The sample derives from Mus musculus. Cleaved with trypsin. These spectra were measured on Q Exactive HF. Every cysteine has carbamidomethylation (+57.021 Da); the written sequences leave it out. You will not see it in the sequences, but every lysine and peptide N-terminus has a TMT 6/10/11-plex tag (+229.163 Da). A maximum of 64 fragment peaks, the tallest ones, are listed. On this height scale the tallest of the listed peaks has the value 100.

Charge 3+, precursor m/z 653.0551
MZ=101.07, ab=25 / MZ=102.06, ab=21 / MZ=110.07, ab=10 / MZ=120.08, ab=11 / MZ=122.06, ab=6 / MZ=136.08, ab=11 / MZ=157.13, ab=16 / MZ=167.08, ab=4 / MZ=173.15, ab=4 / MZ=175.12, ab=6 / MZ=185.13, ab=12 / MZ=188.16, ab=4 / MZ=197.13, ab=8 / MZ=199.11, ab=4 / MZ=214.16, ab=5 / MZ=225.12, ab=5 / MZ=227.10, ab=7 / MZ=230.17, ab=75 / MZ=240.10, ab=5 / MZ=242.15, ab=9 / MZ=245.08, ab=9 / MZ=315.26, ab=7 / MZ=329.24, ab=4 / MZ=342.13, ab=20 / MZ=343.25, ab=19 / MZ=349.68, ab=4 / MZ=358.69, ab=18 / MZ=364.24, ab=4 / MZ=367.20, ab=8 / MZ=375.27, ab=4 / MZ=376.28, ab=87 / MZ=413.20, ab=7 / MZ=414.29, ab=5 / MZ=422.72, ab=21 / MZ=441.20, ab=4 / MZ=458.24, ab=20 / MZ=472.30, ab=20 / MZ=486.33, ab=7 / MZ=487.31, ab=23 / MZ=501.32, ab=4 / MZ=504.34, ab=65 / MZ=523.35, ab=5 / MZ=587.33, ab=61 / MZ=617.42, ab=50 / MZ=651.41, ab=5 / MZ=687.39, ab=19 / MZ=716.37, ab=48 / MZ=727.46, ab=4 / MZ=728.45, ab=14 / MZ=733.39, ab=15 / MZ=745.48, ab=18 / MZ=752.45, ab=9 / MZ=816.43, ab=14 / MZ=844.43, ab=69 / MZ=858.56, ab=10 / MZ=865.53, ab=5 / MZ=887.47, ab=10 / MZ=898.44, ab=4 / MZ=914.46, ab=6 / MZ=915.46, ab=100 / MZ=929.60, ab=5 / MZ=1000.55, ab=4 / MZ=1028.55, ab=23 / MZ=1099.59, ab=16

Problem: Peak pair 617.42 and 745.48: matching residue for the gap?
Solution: The difference is 128.06, which corresponds to glutamine (Q), residue mass 128.06.

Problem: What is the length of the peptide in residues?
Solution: The peptide is 13 residues long.

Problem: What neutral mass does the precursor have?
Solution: Taking the proton mass 1.00728 off the m/z and then multiplying by 3 gives 1956.143 Da.

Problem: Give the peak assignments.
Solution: Imm-Q (101.07), Imm-E (102.06), internal-AL-28 (157.13), internal-AL (185.13), internal-LQ-28 (214.16), cleaved tag (230.17), internal-LQ (242.15), internal-ED (245.08), a1 (315.26), b1 (343.25), y1 (376.28), b2 (472.30), y2-18 (486.33), y2-17 (487.31), y2 (504.34), b3 (587.33), y3 (617.42), b4 (716.37), y4-18 (727.46), y4-17 (728.45), y4 (745.48), a5 (816.43), b5 (844.43), y5 (858.56), a6 (887.47), b6-17 (898.44), b6 (915.46), y6 (929.60), a7 (1000.55), b7 (1028.55), b8 (1099.59)

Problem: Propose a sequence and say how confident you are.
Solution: IEDEQALALQLQK - 99%

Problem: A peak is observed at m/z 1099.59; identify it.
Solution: m/z 1099.59, ion b8, the first 8 residues (IEDEQALA), charge 1+.

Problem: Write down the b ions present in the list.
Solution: b1, b2, b3, b4, b5, b6, b7 and b8.

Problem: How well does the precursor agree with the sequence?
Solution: The deviation from the calculated m/z of 653.0505 is +7.0 ppm.

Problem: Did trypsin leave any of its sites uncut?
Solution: There are none.